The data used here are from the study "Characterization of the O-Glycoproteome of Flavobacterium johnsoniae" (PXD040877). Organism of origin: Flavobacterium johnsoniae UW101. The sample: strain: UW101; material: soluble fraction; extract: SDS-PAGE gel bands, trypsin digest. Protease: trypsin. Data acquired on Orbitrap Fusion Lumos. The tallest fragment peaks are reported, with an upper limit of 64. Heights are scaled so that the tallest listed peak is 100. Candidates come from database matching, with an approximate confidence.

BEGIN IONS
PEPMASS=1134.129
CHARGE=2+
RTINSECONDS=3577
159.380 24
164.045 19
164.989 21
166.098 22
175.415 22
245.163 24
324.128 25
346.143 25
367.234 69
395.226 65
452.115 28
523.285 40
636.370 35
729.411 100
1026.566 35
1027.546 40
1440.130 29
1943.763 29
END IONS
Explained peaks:
| m/z | ion |
|---|---|
| 729.41 | y_7 |
| 395.23 | b_4 |
| 523.29 | b_5 +Q |
| 636.37 | b_6 +I |
| 1026.57 | b_9 +YNI |
| 367.23 | a_4 |
Sequence: (pyro)-QALVQIYNIVVGASVPVSLDAK - tentative